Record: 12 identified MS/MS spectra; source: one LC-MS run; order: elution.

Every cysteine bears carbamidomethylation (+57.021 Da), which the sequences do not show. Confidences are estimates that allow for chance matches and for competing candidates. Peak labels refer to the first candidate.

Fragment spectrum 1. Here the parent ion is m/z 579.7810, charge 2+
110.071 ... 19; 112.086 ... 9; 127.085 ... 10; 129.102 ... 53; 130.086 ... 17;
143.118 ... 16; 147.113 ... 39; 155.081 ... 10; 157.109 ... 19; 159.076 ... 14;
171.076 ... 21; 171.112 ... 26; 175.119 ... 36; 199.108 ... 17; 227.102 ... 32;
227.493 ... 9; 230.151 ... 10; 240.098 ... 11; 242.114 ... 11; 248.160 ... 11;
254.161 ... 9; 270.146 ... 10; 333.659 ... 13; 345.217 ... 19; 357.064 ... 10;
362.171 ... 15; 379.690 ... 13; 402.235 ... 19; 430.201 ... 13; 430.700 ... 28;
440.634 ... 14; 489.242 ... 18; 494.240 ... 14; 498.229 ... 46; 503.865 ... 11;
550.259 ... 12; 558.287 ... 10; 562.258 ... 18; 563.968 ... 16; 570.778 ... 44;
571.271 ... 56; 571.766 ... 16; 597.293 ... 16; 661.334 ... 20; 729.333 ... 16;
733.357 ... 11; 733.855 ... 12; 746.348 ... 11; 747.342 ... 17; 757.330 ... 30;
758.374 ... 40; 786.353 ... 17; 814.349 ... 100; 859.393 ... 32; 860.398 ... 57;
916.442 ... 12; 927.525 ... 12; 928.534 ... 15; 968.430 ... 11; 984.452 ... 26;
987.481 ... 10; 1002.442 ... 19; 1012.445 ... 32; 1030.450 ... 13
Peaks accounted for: 112.086 [imm. R-NH3] | 129.102 [y1-H2O] | 130.086 [y1-NH3] | 147.113 [y1] | 230.151 [y2-H2O] | 248.160 [y2] | 254.161 [b2] | 345.217 [y3] | 402.235 [y4] | 498.229 [b4] | 562.258 [y5] | 570.778 [precursor-H2O^2] | 571.271 [precursor-NH3^2] | 597.293 [b5] | 661.334 [y6] | 729.333 [a6] | 757.330 [b6] | 786.353 [a7] | 814.349 [b7] | 984.452 [y9-H2O] | 1012.445 [b9]
Candidate: RPEDVCGPTK, probability 99%
Share of listed intensity explained: 45% | Precursor neutral mass: 1157.547 Da

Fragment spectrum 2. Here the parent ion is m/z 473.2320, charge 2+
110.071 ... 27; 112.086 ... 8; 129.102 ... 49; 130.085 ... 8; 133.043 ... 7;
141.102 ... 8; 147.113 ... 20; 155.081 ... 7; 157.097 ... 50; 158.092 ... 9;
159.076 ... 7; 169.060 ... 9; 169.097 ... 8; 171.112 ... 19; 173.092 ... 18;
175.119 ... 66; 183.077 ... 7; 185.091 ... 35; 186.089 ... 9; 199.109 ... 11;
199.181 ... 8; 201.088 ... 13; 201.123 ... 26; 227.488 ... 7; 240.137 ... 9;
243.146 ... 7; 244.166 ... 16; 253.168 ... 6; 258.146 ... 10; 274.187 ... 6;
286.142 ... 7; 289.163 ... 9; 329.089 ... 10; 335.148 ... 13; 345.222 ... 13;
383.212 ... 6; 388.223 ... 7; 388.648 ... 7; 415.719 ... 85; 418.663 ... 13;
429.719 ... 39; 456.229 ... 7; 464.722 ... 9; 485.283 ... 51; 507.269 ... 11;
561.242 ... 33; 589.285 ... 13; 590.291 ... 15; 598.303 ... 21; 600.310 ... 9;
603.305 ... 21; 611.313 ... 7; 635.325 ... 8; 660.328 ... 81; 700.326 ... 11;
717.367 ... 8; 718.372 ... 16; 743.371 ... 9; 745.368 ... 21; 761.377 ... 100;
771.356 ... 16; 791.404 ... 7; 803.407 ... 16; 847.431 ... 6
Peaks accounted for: 112.086 [imm. R-NH3] | 157.097 [a2] | 158.092 [y1-NH3] | 175.119 [y1] | 185.091 [b2] | 258.146 [a3] | 274.187 [y2] | 286.142 [b3] | 345.222 [y3] | 429.719 [y8^2] | 464.722 [precursor-NH3^2] | 603.305 [y5] | 660.328 [y6] | 743.371 [y7-H2O] | 761.377 [y7] | 771.356 [b8]
Candidate: SPTGEEAVR, probability 99%
Share of listed intensity explained: 40% | Precursor neutral mass: 944.449 Da

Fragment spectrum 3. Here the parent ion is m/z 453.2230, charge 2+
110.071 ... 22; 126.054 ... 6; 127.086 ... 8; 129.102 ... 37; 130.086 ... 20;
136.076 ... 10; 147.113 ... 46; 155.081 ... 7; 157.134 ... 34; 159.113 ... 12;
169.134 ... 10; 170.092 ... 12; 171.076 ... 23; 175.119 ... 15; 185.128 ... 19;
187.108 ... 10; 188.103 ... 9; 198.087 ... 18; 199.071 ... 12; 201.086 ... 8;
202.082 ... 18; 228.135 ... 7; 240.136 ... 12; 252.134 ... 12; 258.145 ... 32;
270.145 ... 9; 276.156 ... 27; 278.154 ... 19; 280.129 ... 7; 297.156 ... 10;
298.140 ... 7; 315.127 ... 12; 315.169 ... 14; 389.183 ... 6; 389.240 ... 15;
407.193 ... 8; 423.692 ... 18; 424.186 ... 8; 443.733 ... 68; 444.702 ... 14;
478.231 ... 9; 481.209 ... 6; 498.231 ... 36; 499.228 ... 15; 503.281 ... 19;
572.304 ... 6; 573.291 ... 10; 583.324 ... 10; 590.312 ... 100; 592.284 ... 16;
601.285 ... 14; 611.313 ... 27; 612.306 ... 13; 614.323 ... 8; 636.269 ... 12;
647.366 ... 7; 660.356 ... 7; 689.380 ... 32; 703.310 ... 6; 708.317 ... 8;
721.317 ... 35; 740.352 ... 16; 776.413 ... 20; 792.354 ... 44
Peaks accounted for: 129.102 [y1-H2O] | 130.086 [y1-NH3] | 147.113 [y1] | 157.134 [a2] | 185.128 [b2] | 278.154 [y2] | 315.127 [AEN internal] | 389.183 [y3-H2O] | 407.193 [y3] | 444.702 [precursor-NH3^2] | 478.231 [y4] | 592.284 [y5] | 703.310 [y6-H2O] | 721.317 [y6] | 792.354 [y7]
Candidate: LAENAEMK, probability 99%
Share of listed intensity explained: 28% | Precursor neutral mass: 904.431 Da

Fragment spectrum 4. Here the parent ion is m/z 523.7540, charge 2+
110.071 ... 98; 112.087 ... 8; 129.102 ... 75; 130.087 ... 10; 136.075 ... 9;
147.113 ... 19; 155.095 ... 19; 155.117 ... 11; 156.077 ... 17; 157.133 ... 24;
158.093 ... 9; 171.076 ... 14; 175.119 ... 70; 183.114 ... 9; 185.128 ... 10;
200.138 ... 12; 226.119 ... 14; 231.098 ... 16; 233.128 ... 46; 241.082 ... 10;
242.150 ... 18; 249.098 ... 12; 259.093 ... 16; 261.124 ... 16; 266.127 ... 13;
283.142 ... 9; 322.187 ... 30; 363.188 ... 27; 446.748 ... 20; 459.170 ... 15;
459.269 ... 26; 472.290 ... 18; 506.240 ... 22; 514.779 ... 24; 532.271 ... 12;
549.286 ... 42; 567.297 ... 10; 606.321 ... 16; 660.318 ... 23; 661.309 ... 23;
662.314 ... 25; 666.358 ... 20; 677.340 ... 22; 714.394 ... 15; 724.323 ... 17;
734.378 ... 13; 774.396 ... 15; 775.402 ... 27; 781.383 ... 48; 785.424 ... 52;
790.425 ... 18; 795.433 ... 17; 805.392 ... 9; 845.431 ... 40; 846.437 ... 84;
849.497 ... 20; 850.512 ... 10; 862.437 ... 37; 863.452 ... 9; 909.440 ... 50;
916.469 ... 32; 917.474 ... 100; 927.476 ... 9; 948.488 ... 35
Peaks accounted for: 110.071 [imm. H] | 112.087 [imm. R-NH3] | 158.093 [y1-NH3] | 175.119 [y1] | 249.098 [b2-NH3] | 266.127 [b2] | 549.286 [y5-H2O] | 567.297 [y5] | 666.358 [y6] | 781.383 [y7] | 909.440 [y8]
Candidate: HQDVFSSAR, probability 99%
Share of listed intensity explained: 24% | Precursor neutral mass: 1045.493 Da

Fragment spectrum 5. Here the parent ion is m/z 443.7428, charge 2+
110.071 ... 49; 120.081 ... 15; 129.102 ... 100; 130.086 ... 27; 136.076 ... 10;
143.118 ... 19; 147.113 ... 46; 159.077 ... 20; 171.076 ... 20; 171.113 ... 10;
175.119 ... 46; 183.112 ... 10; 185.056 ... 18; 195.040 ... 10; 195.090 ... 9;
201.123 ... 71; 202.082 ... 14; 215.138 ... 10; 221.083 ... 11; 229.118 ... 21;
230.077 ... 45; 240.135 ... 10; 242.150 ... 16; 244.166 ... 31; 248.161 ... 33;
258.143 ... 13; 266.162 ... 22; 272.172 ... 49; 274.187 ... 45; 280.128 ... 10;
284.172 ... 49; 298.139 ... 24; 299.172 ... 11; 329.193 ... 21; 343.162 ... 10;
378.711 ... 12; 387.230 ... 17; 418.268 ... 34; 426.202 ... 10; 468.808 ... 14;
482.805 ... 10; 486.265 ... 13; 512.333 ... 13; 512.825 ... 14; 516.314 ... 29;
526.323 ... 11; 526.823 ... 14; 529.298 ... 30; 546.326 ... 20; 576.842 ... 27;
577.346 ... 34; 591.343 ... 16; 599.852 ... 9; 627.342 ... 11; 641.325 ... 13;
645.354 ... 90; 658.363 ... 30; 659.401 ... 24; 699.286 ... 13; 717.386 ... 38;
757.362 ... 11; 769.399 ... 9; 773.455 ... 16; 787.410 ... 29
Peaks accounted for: 110.071 [imm. H] | 120.081 [imm. F] | 129.102 [y1-H2O] | 130.086 [y1-NH3] | 147.113 [y1] | 201.123 [a2] | 229.118 [b2] | 266.162 [y2-H2O] | 284.172 [y2] | 343.162 [b3] | 658.363 [y5] | 769.399 [y6-H2O] | 787.410 [y6]
Candidate: VENFIHK, probability 99%
Share of listed intensity explained: 31% | Precursor neutral mass: 885.471 Da

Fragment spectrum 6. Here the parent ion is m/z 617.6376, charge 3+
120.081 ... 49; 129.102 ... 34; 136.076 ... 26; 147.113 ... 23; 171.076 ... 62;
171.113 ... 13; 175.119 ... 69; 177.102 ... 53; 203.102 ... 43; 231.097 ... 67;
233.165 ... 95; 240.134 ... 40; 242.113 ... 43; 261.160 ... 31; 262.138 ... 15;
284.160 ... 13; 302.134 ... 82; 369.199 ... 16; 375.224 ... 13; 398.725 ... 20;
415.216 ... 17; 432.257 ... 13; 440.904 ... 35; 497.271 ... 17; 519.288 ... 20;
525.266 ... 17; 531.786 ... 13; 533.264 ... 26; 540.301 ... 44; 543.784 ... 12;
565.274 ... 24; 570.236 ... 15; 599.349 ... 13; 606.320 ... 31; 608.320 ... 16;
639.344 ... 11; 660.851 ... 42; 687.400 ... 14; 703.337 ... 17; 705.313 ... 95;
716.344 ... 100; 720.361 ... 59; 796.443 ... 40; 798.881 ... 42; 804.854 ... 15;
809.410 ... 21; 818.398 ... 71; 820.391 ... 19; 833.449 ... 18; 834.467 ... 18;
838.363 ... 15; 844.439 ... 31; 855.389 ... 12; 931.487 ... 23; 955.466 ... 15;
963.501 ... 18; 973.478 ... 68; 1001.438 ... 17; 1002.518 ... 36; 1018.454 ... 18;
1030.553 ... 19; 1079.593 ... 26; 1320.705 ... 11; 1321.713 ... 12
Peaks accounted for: 136.076 [imm. Y] | 175.119 [y1] | 432.257 [y4] | 519.288 [y5] | 606.320 [y6] | 703.337 [y7-NH3] | 720.361 [y7] | 809.410 [y16-H2O^2] | 818.398 [y16^2] | 833.449 [y8] | 838.363 [b9-NH3] | 855.389 [b9] | 1001.438 [b10-NH3] | 1018.454 [b10]
Candidate: QSLTHGSSGYINSSGSLR, probability 90%
Share of listed intensity explained: 20% | Precursor neutral mass: 1849.891 Da

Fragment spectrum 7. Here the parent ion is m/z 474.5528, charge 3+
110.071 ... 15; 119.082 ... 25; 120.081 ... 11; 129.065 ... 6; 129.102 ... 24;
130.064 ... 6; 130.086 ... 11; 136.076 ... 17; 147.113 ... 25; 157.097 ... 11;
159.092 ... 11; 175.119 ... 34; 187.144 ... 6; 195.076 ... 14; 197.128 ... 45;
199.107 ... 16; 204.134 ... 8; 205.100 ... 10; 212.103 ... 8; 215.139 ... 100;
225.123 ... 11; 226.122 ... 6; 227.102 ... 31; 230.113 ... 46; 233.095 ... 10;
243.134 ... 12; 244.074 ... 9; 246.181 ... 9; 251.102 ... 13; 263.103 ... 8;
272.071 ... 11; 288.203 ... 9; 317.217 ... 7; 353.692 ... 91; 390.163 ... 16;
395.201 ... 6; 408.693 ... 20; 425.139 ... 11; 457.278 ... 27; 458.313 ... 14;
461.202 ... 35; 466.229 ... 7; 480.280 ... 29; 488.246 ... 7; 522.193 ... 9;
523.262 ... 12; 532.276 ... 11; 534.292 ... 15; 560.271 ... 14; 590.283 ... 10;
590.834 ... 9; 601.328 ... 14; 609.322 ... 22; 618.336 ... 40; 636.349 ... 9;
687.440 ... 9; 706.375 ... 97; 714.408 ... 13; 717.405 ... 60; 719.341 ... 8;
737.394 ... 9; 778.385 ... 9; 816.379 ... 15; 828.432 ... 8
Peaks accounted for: 110.071 [imm. H] | 136.076 [imm. Y] | 175.119 [y1] | 395.201 [y3] | 425.139 [b4] | 522.193 [b5] | 523.262 [y4] | 636.349 [y5] | 737.394 [y6]
Candidate: HGDDPYTLQYGR, probability 90%
Share of listed intensity explained: 10% | Precursor neutral mass: 1420.637 Da

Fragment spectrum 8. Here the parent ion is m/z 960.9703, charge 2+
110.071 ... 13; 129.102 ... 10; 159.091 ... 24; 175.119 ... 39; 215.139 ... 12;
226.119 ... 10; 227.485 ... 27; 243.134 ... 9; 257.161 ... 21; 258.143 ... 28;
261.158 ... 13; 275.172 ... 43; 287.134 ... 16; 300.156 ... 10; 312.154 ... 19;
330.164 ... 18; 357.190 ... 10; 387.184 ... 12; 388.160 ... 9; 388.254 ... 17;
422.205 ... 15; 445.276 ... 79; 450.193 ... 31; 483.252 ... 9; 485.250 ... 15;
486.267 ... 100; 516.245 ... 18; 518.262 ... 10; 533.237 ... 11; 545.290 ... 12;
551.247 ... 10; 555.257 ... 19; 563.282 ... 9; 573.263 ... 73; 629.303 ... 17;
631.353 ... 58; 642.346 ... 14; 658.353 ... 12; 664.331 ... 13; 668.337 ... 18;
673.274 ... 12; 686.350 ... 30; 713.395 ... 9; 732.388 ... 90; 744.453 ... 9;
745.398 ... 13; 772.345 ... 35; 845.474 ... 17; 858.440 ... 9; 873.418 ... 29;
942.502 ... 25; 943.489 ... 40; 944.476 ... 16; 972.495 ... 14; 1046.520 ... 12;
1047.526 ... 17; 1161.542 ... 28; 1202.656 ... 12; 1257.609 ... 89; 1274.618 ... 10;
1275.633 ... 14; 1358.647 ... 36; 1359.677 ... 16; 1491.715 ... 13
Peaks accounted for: 129.102 [y1-H2O] | 261.158 [y3] | 422.205 [a5] | 450.193 [b5] | 486.267 [y5] | 563.282 [b6] | 629.303 [y13^2] | 642.346 [y7] | 664.331 [b7] | 713.395 [y8] | 873.418 [y9] | 972.495 [y10] | 1257.609 [y13] | 1358.647 [y14]
Candidate: AYSGAITPGMVCAGVPQGGK, probability 90%
Share of listed intensity explained: 27% | Precursor neutral mass: 1919.926 Da

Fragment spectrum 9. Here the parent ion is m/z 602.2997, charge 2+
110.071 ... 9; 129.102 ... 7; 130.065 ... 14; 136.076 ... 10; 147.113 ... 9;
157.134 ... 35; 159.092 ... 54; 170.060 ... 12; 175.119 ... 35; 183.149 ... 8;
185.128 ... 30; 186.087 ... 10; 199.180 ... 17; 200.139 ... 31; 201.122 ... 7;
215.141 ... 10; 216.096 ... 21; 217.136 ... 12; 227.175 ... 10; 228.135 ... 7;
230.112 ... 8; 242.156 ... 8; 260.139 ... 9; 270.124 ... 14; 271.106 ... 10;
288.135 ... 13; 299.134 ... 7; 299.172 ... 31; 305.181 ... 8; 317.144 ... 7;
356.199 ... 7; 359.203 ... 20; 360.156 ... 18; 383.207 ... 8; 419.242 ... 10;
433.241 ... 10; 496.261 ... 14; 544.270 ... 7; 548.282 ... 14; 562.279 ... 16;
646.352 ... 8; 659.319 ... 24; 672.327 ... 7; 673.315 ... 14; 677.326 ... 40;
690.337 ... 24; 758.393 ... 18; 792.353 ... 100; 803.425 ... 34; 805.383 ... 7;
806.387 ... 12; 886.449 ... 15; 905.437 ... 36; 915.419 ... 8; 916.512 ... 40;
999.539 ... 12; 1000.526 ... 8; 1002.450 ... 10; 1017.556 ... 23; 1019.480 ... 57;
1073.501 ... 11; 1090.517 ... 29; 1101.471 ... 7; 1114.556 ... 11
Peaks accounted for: 157.134 [a2] | 175.119 [y1] | 185.128 [b2] | 186.087 [AN internal] | 200.139 [NI-CO internal] | 228.135 [NI internal] | 299.172 [b3] | 419.242 [y3] | 548.282 [y4] | 659.319 [y5-H2O] | 677.326 [y5] | 792.353 [y6] | 905.437 [y7] | 1002.450 [y8-NH3] | 1019.480 [y8] | 1090.517 [y9]
Candidate: LANIDEEMLR, probability 90%
Share of listed intensity explained: 44% | Precursor neutral mass: 1202.585 Da

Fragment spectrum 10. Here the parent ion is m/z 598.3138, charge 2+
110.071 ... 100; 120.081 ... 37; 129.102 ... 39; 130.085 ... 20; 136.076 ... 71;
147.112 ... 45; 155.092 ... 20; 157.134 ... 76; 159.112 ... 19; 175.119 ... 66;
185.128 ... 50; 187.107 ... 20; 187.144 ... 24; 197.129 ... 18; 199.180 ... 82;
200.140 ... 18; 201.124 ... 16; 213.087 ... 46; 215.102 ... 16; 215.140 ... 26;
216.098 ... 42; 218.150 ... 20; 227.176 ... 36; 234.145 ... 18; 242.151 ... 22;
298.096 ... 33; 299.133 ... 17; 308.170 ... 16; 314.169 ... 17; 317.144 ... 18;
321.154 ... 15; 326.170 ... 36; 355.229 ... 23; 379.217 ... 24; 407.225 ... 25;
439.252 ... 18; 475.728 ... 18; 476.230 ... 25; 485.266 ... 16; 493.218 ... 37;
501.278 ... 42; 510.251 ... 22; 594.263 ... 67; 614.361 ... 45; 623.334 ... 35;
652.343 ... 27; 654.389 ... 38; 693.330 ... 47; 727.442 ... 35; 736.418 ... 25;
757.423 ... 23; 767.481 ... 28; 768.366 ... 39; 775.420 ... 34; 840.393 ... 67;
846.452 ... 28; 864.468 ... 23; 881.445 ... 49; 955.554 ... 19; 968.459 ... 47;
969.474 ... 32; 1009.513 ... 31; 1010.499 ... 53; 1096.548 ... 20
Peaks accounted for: 129.102 [y1-H2O] | 130.085 [y1-NH3] | 136.076 [imm. Y] | 147.112 [y1] | 159.112 [a2] | 187.107 [b2] | 476.230 [y4] | 775.420 [y7] | 846.452 [y8] | 1009.513 [y9] | 1096.548 [y10]
Candidate: VSYASLVDVDK, probability 99%
Share of listed intensity explained: 16% | Precursor neutral mass: 1194.613 Da

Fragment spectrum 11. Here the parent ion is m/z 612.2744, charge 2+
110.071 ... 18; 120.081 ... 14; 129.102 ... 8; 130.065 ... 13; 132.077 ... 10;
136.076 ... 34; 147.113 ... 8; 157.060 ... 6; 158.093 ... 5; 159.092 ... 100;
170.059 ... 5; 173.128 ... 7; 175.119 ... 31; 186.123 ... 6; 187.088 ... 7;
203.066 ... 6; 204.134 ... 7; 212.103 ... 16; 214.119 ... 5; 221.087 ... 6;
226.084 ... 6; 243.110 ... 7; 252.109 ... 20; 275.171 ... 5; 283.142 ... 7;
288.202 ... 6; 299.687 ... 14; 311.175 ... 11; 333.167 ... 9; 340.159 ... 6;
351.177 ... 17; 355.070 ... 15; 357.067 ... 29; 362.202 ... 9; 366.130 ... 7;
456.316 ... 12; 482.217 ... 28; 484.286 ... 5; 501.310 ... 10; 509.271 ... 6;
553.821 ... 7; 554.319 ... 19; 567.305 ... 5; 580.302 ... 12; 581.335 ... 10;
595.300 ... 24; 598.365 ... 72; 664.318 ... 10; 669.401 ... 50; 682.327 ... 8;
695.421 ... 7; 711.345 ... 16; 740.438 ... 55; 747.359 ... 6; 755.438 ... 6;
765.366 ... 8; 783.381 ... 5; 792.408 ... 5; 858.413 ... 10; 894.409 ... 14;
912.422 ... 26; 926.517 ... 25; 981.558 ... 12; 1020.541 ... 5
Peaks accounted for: 120.081 [imm. F] | 129.102 [y1-H2O] | 136.076 [imm. Y] | 147.113 [y1] | 186.123 [y2-H2O] | 203.066 [b2] | 204.134 [y2] | 275.171 [y3] | 362.202 [y4] | 366.130 [b3] | 509.271 [y5] | 580.302 [y6] | 711.345 [y7] | 858.413 [y8]
Candidate: SDYFMAFSAGK, probability 90%
Share of listed intensity explained: 15% | Precursor neutral mass: 1222.534 Da

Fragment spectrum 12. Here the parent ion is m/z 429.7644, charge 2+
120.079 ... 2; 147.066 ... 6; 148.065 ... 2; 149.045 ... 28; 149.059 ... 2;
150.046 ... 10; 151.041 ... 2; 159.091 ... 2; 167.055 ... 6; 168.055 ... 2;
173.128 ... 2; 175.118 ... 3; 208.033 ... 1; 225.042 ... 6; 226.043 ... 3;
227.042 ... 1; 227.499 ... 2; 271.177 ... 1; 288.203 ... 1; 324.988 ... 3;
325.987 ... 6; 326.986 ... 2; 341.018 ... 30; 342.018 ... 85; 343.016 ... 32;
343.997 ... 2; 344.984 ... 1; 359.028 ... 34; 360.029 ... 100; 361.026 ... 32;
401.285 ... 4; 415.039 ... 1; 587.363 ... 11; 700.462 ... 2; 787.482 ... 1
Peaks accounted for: 159.091 [imm. W] | 175.118 [y1] | 271.177 [y2-NH3] | 288.203 [y2] | 401.285 [y3] | 587.363 [y4] | 787.482 [y6]
Candidate: ASIWLLR, probability 90%
Share of listed intensity explained: 6% | Precursor neutral mass: 857.514 Da

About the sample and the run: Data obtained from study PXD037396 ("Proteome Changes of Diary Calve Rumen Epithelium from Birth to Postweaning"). Organism: Bos taurus. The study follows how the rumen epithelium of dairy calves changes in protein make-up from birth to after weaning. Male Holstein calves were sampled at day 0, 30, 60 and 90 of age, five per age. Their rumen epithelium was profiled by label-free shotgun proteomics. The sample: strain: Holstein; material: rumen epithelium. Proteins were proteolysed with trypsin. Instrument used: Q Exactive HF. Fragmentation used: HCD.